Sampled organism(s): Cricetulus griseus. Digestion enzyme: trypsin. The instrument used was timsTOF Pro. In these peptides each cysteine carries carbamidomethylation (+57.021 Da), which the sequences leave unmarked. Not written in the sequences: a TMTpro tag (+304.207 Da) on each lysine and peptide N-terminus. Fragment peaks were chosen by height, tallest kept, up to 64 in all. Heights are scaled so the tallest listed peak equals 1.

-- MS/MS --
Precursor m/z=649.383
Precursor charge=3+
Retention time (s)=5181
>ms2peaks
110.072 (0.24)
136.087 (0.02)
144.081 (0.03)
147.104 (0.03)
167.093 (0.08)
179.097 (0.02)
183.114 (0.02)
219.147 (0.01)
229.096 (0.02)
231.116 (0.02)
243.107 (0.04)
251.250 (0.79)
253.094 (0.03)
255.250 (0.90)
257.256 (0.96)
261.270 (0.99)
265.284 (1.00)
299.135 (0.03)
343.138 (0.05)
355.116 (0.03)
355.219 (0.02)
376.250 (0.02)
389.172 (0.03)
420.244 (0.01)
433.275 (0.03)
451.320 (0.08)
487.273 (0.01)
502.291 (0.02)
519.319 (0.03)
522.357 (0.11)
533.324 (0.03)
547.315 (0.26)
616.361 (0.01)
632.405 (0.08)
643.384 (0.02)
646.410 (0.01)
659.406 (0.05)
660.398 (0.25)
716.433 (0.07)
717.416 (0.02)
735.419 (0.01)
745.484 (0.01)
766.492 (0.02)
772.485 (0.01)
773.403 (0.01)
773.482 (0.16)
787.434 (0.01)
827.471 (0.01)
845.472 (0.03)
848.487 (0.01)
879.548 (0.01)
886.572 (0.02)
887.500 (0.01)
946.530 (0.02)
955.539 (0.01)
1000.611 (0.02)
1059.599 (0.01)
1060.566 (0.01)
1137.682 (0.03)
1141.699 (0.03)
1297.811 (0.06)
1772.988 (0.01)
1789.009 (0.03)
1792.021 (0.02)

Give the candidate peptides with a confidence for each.
AGNILLNTEGHAK
Certainty: confident, 99%

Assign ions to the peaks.
451.320 y1+, 522.357 y2+, 659.406 y3+, 716.433 y4+, 845.472 y5+, 946.530 y6+, 1060.566 y7+, 376.250 b1+, 433.275 b2+, 547.315 b3+, 660.398 b4+, 773.482 b5+, 886.572 b6+, 1000.611 b7+, 827.471 y5-H2O+, 519.319 a3+, 632.405 a4+, 745.484 a5+, 643.384 precursor-H2O+++, 110.072 Imm-H